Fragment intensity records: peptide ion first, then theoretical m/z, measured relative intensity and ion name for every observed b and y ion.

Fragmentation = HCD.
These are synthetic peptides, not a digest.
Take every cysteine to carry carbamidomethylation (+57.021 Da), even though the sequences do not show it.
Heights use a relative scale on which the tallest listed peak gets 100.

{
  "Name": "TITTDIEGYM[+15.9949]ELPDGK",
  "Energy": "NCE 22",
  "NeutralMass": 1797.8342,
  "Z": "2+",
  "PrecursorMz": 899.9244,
  "mass": [204.13, 215.14, 316.19, 319.16, 416.21, 529.30, 532.26, 645.35, 658.34, 742.33, 774.39, 792.86, 805.38, 831.41, 968.44, 994.47, 1025.46, 1141.51, 1154.50, 1267.59, 1270.55, 1382.61, 1383.63, 1483.66, 1584.71],
  "i": [9, 16, 8, 3, 100, 7, 13, 7, 5, 2, 7, 20, 8, 2, 5, 3, 31, 2, 32, 11, 6, 10, 24, 9, 13],
  "annotation": ["y2", "b2", "b3", "y3", "y4", "y5", "b5", "b6", "y6", "y13 2+", "b7", "y14 2+", "y7", "b8", "y8", "b9", "y9", "b10", "y10", "y11", "b11", "y12", "b12", "y13", "y14"]
}

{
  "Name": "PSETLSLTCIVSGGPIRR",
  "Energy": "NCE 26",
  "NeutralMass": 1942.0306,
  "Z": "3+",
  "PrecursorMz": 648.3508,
  "mass": [175.12, 185.09, 314.13, 371.72, 415.18, 528.27, 557.81, 608.33, 615.30, 664.88, 708.39, 728.38, 764.94, 815.46, 829.43, 879.98, 923.50],
  "i": [5, 20, 11, 1, 11, 7, 3, 12, 2, 15, 71, 1, 37, 53, 2, 69, 100],
  "annotation": ["y1", "b2", "b3", "y7 2+", "b4", "b5", "y10 2+", "y11 2+", "b6", "y12 2+", "y13 2+", "b7", "y14 2+", "y15 2+", "b8", "y16 2+", "y17 2+"]
}

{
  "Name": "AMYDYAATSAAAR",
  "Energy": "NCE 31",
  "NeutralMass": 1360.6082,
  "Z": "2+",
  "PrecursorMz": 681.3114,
  "mass": [175.12, 203.08, 246.16, 317.19, 366.15, 388.23, 441.23, 475.26, 481.18, 576.31, 580.27, 644.24, 647.35, 715.28, 718.38, 786.31, 881.45, 996.47, 1159.54],
  "i": [14, 36, 4, 6, 5, 8, 2, 22, 17, 48, 1, 3, 96, 3, 100, 1, 60, 59, 43],
  "annotation": ["y1", "b2", "y2", "y3", "b3", "y4", "y9 2+", "y5", "b4", "y6", "y11 2+", "b5", "y7", "b6", "y8", "b7", "y9", "y10", "y11"]
}

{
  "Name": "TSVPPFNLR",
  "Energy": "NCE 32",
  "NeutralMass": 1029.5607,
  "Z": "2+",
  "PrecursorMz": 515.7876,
  "mass": [175.12, 189.09, 288.20, 323.69, 372.21, 549.31, 646.37, 743.42, 842.49],
  "i": [2, 11, 2, 16, 100, 4, 32, 78, 4],
  "annotation": ["y1", "b2", "y2", "y5 2+", "y6 2+", "y4", "y5", "y6", "y7"]
}

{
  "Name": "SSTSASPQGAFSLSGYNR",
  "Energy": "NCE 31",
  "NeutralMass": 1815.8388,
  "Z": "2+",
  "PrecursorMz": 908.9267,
  "mass": [175.07, 175.12, 276.12, 289.16, 363.15, 434.19, 452.23, 509.25, 521.22, 596.28, 600.29, 648.82, 692.34, 709.36, 796.39, 874.39, 943.46, 1014.50, 1071.52, 1199.58, 1296.63, 1383.67, 1454.70, 1541.73],
  "i": [3, 4, 2, 4, 1, 3, 2, 8, 5, 18, 1, 27, 4, 8, 19, 1, 22, 10, 30, 9, 100, 28, 6, 3],
  "annotation": ["b2", "y1", "b3", "y2", "b4", "b5", "y3", "y4", "b6", "y5", "y11 2+", "y12 2+", "y13 2+", "y6", "y7", "b10", "y8", "y9", "y10", "y11", "y12", "y13", "y14", "y15"]
}

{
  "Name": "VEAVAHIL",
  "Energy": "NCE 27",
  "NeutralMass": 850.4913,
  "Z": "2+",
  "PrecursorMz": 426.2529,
  "mass": [132.10, 229.12, 245.19, 276.68, 300.16, 304.16, 360.71, 382.24, 453.28, 552.35, 607.32, 623.39, 752.43],
  "i": [5, 75, 3, 3, 14, 5, 2, 22, 24, 15, 7, 100, 43],
  "annotation": ["y1", "b2", "y2", "y5 2+", "b3", "b6 2+", "b7 2+", "y3", "y4", "y5", "b6", "y6", "y7"]
}

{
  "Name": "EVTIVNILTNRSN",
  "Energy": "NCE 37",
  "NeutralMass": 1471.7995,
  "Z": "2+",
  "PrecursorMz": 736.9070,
  "mass": [133.06, 220.09, 229.12, 330.17, 376.19, 443.25, 490.24, 542.32, 572.33, 591.28, 656.36, 704.37, 769.45, 817.45, 931.50, 1030.56, 1143.65, 1244.70],
  "i": [5, 3, 41, 53, 8, 14, 16, 3, 2, 43, 2, 78, 2, 33, 100, 81, 17, 21],
  "annotation": ["y1", "y2", "b2", "b3", "y3", "b4", "y4", "b5", "y10 2+", "y5", "b6", "y6", "b7", "y7", "y8", "y9", "y10", "y11"]
}

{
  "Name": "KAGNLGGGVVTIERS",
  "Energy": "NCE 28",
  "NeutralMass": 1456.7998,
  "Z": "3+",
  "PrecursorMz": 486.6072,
  "mass": [106.05, 252.64, 262.15, 271.16, 299.67, 303.17, 328.18, 352.70, 371.20, 377.71, 391.19, 427.25, 477.77, 484.29, 504.28, 541.31, 598.33, 605.33, 655.35, 704.39, 754.42, 803.46, 853.49, 917.51, 954.54],
  "i": [3, 4, 4, 3, 4, 11, 6, 11, 2, 3, 29, 1, 8, 3, 39, 2, 4, 100, 42, 45, 72, 2, 13, 2, 2],
  "annotation": ["y1", "y4 2+", "y2", "b6 2+", "b7 2+", "y5 2+", "b8 2+", "y6 2+", "b4", "b9 2+", "y3", "b10 2+", "b11 2+", "b5", "y4", "b6", "b7", "y5", "b8", "y6", "b9", "y7", "b10", "y9", "b11"]
}